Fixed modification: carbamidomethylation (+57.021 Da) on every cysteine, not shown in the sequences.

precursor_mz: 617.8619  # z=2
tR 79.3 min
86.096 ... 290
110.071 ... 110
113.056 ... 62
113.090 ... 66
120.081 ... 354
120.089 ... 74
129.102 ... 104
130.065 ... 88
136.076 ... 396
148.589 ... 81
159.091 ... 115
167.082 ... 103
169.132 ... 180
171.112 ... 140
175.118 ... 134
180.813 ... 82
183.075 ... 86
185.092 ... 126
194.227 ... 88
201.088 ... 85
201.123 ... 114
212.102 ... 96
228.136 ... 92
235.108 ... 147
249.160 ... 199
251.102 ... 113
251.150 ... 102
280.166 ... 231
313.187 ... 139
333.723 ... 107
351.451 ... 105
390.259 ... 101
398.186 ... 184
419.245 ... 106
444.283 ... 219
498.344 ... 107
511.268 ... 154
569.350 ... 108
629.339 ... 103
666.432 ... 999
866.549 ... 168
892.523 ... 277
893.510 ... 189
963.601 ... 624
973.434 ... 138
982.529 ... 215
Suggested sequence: EAAPSLPALIPR [99%]
Mass error: +0.9 ppm; Share of listed intensity explained: 34%; Backbone bonds with an ion: 7 of 11; Source protein: Non-specific serine/threonine protein kinase (TGME49_268370, S8F440); Location: 787-798; Precursor neutral mass: 1233.709 Da
Peak assignments:
imm L/I	86.10
y1	175.12
b2-H2O	183.08
b2	201.09
y6^2	333.72
y7^2	390.26
y4	498.34
y6	666.43
y8	866.55
y9	963.60

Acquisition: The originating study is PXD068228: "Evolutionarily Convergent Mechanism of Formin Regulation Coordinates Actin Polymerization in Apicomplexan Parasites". The sample is from Toxoplasma gondii ME49. Sample details: strain: ME49; extract: in-gel tryptic digest. For digestion, trypsin was used. Instrument = Orbitrap Eclipse.